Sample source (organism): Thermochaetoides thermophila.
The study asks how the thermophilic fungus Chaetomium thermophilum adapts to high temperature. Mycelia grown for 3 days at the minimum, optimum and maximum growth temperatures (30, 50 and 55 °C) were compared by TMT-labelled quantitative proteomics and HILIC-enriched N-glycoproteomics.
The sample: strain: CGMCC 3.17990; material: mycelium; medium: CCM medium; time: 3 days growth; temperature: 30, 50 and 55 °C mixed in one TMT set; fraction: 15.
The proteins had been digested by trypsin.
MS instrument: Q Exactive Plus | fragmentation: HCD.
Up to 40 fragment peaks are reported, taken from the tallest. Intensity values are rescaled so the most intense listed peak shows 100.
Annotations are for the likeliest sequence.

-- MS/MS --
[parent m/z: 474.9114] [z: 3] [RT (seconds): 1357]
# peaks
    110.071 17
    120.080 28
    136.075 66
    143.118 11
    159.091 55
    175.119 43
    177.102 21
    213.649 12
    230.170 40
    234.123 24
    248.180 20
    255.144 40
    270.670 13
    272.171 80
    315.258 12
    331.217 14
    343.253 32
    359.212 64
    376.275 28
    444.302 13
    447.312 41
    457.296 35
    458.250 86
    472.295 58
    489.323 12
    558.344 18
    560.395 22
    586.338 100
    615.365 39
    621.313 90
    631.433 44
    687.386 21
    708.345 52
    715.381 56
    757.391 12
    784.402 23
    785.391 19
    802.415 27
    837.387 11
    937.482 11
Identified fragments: imm. Y = 136.075, imm. W = 159.091, y(1) = 175.119, cleaved tag = 230.170, y(2)-17 = 255.144, y(2) = 272.171, a(1) = 331.217, b(1) = 359.212, a(2) = 444.302, y(3) = 458.250, b(2) = 472.295, a(3) = 558.344, b(3) = 586.338, y(4) = 621.313, a(4) = 687.386, y(5) = 708.345, b(4) = 715.381, b(5)-18 = 784.402, b(5)-17 = 785.391, b(5) = 802.415, y(6) = 837.387
Candidates, best first:
#1 [TMT6plex]-ELNESYWPR (99%)
Mods: a TMT 6/10/11-plex tag on the N-terminus
Bond coverage: 8 of 8
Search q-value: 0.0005
Source protein: Putative Co-chaperone protein (CTHT_0005590, G0RY65)
Stretches of unproven order: none